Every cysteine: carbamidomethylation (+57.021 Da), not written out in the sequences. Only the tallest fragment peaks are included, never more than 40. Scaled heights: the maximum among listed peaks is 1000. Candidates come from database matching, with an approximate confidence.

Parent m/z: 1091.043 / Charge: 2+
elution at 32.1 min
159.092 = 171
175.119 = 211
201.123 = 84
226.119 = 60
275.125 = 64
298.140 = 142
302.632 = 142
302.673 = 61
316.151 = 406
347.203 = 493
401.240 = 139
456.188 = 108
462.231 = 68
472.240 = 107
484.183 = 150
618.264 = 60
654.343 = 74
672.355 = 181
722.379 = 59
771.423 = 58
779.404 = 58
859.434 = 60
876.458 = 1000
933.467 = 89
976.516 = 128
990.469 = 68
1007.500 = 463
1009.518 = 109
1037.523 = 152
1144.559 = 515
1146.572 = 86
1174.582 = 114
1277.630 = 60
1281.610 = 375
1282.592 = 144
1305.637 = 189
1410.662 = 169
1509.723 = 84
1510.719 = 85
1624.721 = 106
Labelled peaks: y1 +R at 175.119, y3 +AT at 347.203, y4 +D at 462.231, y6 +FL at 722.379, y7 +G at 779.404, y8 +P at 876.458, y9 +M at 1007.500, y10 +H at 1144.559, y11 +H at 1281.610, y12 +E at 1410.662, y13 +V at 1509.723, y16²⁺ +IKD at 933.467, b2 +LS at 201.123, b3 +D at 316.151, b6 +IKD at 672.355, b7 +V at 771.423, b9 +EH at 1037.523, b10 +H at 1174.582, b11 +M at 1305.637, y8-NH3 at 859.434, y9-NH3 at 990.469, b3-H2O at 298.140, b6-H2O at 654.343, a11 at 1277.630, internal-HH at 275.125, internal-DIKD at 472.240, y13+i at 1510.719
Match: LSDIKDVEHHMPGFLDATR
Conf.: very strong
Mods: none
Monoisotopic mass: 2180.0684 Da
Explained intensity: 79%
Source protein: Inorganic pyrophosphatase (EmuJ_000487400, A0A068Y611)
Residues: 169-187
Taxon: Echinococcus multilocularis

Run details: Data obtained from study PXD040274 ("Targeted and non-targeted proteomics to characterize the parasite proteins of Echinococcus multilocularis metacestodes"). Sample source (organism): Echinococcus multilocularis. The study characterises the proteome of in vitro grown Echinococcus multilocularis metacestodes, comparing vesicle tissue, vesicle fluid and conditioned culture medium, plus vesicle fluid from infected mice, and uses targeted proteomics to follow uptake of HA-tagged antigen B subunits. Experimental condition: material: metacestode vesicle tissue; method: nanoLC C18, Q Exactive, data-dependent label-free. Protease for the digest: trypsin. The technique used to fragment the peptides was HCD.